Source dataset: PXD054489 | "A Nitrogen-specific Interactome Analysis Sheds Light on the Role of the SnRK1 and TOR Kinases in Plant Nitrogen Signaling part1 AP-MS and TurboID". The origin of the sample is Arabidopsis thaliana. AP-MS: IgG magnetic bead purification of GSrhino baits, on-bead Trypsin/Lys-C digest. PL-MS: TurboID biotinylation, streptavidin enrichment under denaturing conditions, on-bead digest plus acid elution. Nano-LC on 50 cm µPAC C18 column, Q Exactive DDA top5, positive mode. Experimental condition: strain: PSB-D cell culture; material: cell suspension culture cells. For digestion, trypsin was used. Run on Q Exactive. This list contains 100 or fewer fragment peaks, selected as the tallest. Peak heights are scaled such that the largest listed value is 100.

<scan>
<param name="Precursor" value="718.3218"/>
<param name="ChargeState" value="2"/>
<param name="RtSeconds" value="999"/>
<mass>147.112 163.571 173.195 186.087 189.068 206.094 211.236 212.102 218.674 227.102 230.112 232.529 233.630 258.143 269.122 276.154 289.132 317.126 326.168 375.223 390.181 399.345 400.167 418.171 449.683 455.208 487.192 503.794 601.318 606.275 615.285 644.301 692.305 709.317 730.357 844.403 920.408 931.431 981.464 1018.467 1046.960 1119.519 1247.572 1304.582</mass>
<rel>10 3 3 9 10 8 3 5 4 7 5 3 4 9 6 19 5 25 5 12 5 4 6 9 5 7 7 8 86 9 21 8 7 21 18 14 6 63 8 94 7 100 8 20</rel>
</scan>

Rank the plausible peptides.
MGQTSSNEPEVEK - very strong, 99%

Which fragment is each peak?
147.112 → y1
186.087 → int. GQ
189.068 → b2
212.102 → int. QT-H2O
227.102 → int. EP
230.112 → int. QT
258.143 → y2-H2O
276.154 → y2
289.132 → a3
317.126 → b3
326.168 → int. PEV
375.223 → y3
390.181 → a4
400.167 → b4-H2O
418.171 → b4
487.192 → b5-H2O
601.318 → y5
615.285 → y11-H2O^2+
709.317 → p-H2O^2+
730.357 → y6
844.403 → y7
931.431 → y8
1018.467 → y9
1119.519 → y10
1247.572 → y11
1304.582 → y12

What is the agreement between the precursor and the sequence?
Theoretical m/z = 718.3221, thus error = -0.4 ppm.

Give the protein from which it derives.
(thale cress) hypothetical protein (AT9943_LOCUS1048, A0A5S9U0W1), residues 207 to 219.

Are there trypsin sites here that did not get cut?
There are none.